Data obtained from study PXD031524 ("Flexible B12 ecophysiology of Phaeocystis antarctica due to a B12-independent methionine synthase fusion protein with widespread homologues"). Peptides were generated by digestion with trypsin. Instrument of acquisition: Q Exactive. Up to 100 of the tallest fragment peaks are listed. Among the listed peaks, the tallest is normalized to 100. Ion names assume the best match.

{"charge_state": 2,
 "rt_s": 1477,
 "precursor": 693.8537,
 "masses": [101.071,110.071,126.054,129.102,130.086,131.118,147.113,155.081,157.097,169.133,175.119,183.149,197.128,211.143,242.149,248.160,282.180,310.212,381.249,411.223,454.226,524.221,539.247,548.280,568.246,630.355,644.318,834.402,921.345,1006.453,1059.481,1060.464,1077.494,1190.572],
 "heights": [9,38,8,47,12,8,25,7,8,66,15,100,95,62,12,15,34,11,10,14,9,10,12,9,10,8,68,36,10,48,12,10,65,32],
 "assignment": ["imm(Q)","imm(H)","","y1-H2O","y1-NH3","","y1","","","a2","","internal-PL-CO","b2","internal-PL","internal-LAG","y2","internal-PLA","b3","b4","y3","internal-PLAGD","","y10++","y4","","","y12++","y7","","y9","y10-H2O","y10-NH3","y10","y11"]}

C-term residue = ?
Lysine (K).

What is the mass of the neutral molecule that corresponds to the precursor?
In daltons, 1385.693, from (m/z − 1.00728) × 2.

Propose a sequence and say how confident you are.
VPLAGDGQTHYTK
Posterior probability: 0.99
Lower-ranked matches: -

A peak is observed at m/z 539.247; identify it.
m/z 539.247 is y10++: the last 10 residues (AGDGQTHYTK), charge 2+.